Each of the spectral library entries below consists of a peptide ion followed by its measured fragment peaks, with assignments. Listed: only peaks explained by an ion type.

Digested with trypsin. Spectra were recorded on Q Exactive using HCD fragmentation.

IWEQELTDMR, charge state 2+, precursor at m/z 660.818
272.177 39 a(2)
300.170 14 b(2)
306.160 100 y(2)
344.183 10 int. ELT
635.323 25 y(5)
764.362 26 y(6)
875.396 17 y(7)-NH3
892.423 27 y(7)
1003.460 18 y(8)-H2O
1021.466 52 y(8)
How sure: 99%

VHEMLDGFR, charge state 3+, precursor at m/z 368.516
205.097 6 int. GF
209.141 4 a(2)
237.135 47 b(2)
249.098 6 int. HE-H2O
267.109 6 int. HE
305.162 5 y(2)-NH3
322.188 9 y(2)
348.168 8 b(3)-H2O
362.179 4 y(3)-NH3
366.178 100 b(3)
379.210 56 y(3)
380.140 7 int. HEM-H2O
398.148 3 int. HEM
469.221 3 a(4)
476.226 17 y(4)-H2O
477.215 5 y(4)-NH3
494.236 26 y(4)
497.218 12 b(4)
607.317 4 y(5)
How sure: 99%

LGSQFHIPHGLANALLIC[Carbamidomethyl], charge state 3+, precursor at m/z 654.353
292.133 52 y(2)
509.267 10 b(9)++
537.777 38 b(10)++
590.306 14 int. PHGLAN
594.323 31 b(11)++
629.838 42 b(12)++
670.333 31 b(6)
678.354 7 b(13)-NH3++
686.860 100 b(13)++
722.380 93 b(14)++
755.417 16 a(7)
783.416 42 b(7)
How sure: 99%

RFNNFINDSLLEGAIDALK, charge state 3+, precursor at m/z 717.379
185.128 9 int. AI
201.123 18 int. SL
215.140 17 int. LE-CO
228.134 15 int. IN
229.118 24 int. ID
230.078 17 int. ND
243.134 23 int. LE
260.197 26 y(2)
300.156 47 int. LEG
331.235 35 y(3)
340.169 18 b(5)++
371.193 19 int. LEGA
446.262 44 y(4)
532.263 71 b(4)
559.341 22 y(5)
651.339 41 a(5)
679.333 100 b(5)
687.404 79 y(7)
764.423 41 a(6)
792.415 71 b(6)
798.442 16 y(8)-H2O
816.442 78 y(8)
906.453 29 b(7)
929.529 57 y(9)
1021.489 80 b(8)
1090.507 80 b(9)-H2O
1108.518 56 b(9)
1193.613 46 a(10)
1221.605 44 b(10)
How sure: 99%